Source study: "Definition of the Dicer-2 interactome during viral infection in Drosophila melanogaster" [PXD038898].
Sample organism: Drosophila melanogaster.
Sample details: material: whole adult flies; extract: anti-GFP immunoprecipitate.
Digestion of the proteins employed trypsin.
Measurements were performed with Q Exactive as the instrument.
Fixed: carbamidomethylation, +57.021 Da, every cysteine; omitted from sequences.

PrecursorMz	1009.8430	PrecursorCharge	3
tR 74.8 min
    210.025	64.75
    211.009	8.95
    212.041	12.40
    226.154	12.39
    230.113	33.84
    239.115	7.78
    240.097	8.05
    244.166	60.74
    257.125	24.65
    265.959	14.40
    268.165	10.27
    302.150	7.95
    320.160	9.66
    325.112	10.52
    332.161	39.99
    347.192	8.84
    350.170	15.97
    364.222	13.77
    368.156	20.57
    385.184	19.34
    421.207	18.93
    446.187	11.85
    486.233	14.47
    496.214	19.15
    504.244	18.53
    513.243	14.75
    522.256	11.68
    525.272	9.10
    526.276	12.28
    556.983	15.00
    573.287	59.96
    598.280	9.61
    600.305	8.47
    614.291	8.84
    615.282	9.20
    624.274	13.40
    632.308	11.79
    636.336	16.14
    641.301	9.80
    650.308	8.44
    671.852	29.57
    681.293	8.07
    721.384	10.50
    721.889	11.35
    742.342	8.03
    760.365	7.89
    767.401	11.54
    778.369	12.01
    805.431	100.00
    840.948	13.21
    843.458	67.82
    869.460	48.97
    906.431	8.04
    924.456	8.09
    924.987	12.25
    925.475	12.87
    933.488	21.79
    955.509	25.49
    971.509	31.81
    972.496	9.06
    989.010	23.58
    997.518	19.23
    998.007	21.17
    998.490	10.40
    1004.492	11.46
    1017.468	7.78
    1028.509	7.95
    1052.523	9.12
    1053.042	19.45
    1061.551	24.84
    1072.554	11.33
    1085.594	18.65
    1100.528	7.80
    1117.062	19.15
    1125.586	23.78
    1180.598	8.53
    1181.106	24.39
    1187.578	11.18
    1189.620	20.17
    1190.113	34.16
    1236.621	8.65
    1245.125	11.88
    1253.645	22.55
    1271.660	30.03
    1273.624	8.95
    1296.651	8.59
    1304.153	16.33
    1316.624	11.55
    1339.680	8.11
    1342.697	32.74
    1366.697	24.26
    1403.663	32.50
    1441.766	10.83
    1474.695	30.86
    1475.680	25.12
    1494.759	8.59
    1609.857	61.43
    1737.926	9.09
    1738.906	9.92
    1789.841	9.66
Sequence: TTFATQQQQQQGAPAVAGENKPSGTSGLPK
Confidence: 0.99
Close rivals: none close
Mods: none; Elemental formula: C128H207N39O46; Precursor mass error: +0.5 ppm; Share of listed intensity explained: 54%; Backbone bonds with an ion: 17 of 29; Source protein: Mediator of RNA polymerase II transcription subunit 14 (MED14, Q9W0P8); Location: 697-726; Observed mass: 3026.507 Da
Peak identities: 226.154 [y2-18] | 244.166 [y2] | 257.125 [internal-QQ] | 268.165 [internal-PAV] | 302.150 [internal-TFA-18] | 320.160 [internal-TFA] | 332.161 [b3-18] | 350.170 [b3] | 385.184 [internal-QQQ] | 421.207 [b4] | 486.233 [internal-TQQQ] | 504.244 [b5-18] | 513.243 [internal-QQQQ] | 522.256 [b5] | 632.308 [b6-18] | 636.336 [y13^2] | 650.308 [b6] | 671.852 [y14^2] | 721.384 [y15^2] | 721.889 [y15^2 13C] | 760.365 [b7-18] | 778.369 [b7] | 805.431 [y17^2] | 840.948 [y18^2] | 843.458 [y9] | 869.460 [y19^2] | 906.431 [b8] | 933.488 [y20^2] | 989.010 [y21-17^2] | 997.518 [y21^2] | 1017.468 [b9-17] | 1053.042 [y22-17^2] | 1061.551 [y22^2] | 1085.594 [y11] | 1117.062 [y23-17^2] | 1125.586 [y23^2] | 1180.598 [y24-18^2] | 1245.125 [y25-17^2] | 1253.645 [y25^2] | 1271.660 [y13] | 1304.153 [y26^2] | 1339.680 [y27^2] | 1342.697 [y14] | 1441.766 [y15] | 1609.857 [y17] | 1737.926 [y19]
Probable second peptide in the scan: TQTDVASEDTPTSLPEAEK (2+), giving 230.113 [b2] | 347.192 [y3] | 446.187 [b4] | 573.287 [y5] | 971.509 [y9] | 1072.554 [y10] | 1187.578 [y11] | 1316.624 [y12] | 1403.663 [y13] | 1474.695 [y14] | 1789.841 [y17]